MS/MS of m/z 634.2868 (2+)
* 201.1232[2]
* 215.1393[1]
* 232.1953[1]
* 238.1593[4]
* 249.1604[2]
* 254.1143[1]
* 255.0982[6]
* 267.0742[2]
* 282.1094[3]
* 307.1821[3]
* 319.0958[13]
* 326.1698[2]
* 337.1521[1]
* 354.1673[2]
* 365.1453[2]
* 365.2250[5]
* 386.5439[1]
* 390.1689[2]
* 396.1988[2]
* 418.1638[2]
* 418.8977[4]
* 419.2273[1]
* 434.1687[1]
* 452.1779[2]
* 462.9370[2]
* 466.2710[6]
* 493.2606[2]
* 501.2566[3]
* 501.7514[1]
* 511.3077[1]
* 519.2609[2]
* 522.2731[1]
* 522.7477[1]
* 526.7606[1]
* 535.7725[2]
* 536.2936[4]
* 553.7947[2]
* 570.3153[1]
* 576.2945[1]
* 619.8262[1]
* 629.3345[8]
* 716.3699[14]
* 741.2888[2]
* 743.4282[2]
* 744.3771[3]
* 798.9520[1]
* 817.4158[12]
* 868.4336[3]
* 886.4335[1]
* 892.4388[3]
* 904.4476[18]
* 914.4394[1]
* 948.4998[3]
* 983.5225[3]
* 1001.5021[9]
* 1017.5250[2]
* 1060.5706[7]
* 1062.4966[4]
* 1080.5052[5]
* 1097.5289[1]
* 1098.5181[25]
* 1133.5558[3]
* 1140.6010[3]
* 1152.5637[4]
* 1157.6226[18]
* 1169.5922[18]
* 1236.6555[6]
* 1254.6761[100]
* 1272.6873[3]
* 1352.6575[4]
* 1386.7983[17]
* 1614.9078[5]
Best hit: VS(ph)PSTSYTPSR(+6), probability 99%
Modified residues: phosphorylation on S2 and a heavy SILAC label on R11; Theoretical neutral mass: 1266.5589 Da; Cleavages seen: 7 of 10; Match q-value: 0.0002; Precursor neutral mass: 1266.559 Da
Annotated peaks: 267.07 b2, 365.23 y3, 466.27 y4, 501.26 y9(2+), 629.33 y5, 716.37 y6, 817.42 y7, 886.43 y8-H2O, 904.45 y8, 1001.50 y9

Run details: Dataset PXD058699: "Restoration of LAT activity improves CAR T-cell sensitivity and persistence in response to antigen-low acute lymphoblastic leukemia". Sample source (organism): Homo sapiens. The protease here was trypsin. Source instrument: Q Exactive HF-X. The software merged each recognised isotope cluster into one peak at charge 1.